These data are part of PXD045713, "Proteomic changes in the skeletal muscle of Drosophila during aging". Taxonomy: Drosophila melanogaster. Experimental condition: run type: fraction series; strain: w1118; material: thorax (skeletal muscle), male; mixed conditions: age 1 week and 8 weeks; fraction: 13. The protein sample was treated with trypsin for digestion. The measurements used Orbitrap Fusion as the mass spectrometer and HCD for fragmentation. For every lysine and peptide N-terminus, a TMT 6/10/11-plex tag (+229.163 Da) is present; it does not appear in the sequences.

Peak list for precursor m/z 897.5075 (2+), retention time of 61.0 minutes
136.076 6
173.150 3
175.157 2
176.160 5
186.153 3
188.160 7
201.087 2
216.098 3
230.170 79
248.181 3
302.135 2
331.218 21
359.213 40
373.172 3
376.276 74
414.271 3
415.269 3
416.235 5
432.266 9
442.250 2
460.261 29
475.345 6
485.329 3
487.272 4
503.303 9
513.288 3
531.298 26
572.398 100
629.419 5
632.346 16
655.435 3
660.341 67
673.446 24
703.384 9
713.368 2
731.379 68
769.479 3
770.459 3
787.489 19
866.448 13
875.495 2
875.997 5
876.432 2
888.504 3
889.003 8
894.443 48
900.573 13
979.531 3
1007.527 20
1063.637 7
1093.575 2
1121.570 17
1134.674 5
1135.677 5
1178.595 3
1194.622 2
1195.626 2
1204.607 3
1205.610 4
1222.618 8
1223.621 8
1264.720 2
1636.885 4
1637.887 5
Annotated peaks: 376.276 = y1 +K; 475.345 = y2 +V; 572.398 = y3 +P; 673.446 = y4 +T; 787.489 = y5 +N; 900.573 = y6 +L; 1063.637 = y7 +Y; 1134.674 = y8 +A; 359.213 = b1 +E; 460.261 = b2 +T; 531.298 = b3 +A; 660.341 = b4 +E; 731.379 = b5 +A; 894.443 = b6 +Y; 1007.527 = b7 +L; 1121.570 = b8 +N; 1222.618 = b9 +T; 655.435 = y4-H2O; 769.479 = y5-H2O; 770.459 = y5-NH3; 442.250 = b2-H2O; 513.288 = b3-H2O; 713.368 = b5-H2O; 876.432 = b6-H2O; 1204.607 = b9-H2O; 331.218 = a1; 432.266 = a2; 503.303 = a3; 632.346 = a4; 703.384 = a5; 866.448 = a6; 979.531 = a7; 1093.575 = a8; 1194.622 = a9; 888.504 = precursor-H2O²⁺; 889.003 = precursor-NH3²⁺; 201.087 = internal-AE; 216.098 = internal-NT; 302.135 = internal-TAE; 373.172 = internal-TAEA; 136.076 = imm Y; 230.170 = whole tag; 1135.677 = y8 13C; 1195.626 = a9 13C; 1205.610 = b9-H2O 13C; 1223.621 = b9 13C
Top hit: ETAEAYLNTPVK (confidence 99%)
Theoretical neutral mass: 1792.9977 Da
Intensity explained: 92%
Bond coverage: 11 of 11
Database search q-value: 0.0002
Source protein: Heat shock 70 kDa protein cognate 5 (Hsc70-5, P29845)
Location: 176-187
Protein's organism: Drosophila melanogaster
Observed mass: 1793.000 Da
Residues the ladder does not order: none